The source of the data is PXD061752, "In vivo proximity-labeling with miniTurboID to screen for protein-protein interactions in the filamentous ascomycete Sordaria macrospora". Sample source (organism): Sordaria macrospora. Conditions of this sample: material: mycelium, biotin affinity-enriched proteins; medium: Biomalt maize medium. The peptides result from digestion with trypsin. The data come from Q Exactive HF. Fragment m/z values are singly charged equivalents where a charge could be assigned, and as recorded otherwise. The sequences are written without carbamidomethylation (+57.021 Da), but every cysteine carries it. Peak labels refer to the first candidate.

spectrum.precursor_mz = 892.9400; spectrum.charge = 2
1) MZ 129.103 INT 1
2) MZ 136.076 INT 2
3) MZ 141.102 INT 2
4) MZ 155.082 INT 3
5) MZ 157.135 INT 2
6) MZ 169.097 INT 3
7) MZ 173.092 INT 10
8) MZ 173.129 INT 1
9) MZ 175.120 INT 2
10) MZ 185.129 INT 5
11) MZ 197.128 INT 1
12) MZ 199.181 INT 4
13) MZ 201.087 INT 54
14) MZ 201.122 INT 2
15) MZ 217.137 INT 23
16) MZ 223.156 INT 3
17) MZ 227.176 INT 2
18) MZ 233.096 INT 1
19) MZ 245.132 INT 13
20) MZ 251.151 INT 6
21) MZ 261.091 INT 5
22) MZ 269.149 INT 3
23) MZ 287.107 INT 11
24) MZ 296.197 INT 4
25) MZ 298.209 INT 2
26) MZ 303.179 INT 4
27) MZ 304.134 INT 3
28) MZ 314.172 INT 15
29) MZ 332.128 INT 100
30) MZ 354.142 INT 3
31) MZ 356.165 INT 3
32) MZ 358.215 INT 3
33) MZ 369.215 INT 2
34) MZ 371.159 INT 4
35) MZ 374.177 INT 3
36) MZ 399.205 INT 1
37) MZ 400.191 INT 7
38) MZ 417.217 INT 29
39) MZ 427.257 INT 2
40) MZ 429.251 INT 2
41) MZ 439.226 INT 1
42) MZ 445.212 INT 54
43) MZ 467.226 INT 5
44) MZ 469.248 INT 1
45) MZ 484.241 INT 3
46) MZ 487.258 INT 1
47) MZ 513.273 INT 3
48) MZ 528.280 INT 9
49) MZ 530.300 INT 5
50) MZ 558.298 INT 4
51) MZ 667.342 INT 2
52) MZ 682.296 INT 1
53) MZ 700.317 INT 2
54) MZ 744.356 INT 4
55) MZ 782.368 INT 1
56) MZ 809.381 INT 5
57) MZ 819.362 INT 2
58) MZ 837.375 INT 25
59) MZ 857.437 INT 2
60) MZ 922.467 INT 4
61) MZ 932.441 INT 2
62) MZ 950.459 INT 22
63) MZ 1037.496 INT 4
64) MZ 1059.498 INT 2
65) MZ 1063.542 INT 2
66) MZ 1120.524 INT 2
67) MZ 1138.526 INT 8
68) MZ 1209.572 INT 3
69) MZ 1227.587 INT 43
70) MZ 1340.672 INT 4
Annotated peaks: 141.102: internal PA-CO | 169.097: internal PA | 173.092: a2 | 173.129: internal IS-CO | 199.181: internal II-CO | 201.087: b2 | 201.122: internal IS | 217.137: internal MI-CO | 223.156: internal HI-CO | 227.176: internal II | 233.096: internal EM-CO | 245.132: internal MI | 251.151: internal HI | 261.091: internal EM | 304.134: a3 | 332.128: b3 | 354.142: internal SEH | 356.165: internal EMI-H2O | 358.215: internal MII | 369.215: internal IPAS | 371.159: internal PASD | 374.177: internal EMI | 417.217: a4 | 445.212: b4 | 467.226: internal ISEH | 484.241: internal PASDI | 487.258: internal EMII | 528.280: y5 | 530.300: a5 | 558.298: b5 | 744.356: y7 | 857.437: y8 | 1059.498: y10 | 1209.572: y12-H2O | 1227.587: y12 | 1340.672: y13
Suggested sequence: AEMIIPASDISEHISTA
Confidence: very strong
Modifications: none; Elemental formula: C76H125N19O28S; Theoretical neutral mass: 1783.8662 Da; Explained intensity: 73%; Backbone bonds with an ion: 8 of 16; Source protein: Alpha-1,4 glucan phosphorylase (SMACR_09126, A0A8S8ZGG3); Location: 708-724; Organism: Sordaria macrospora; Observed mass: 1783.865 Da; Cleavage: one end was not made by the enzyme; Order not fixed by the main ion series: A1-E2, P6-A7, S8-D9, S11-E12, H13-A17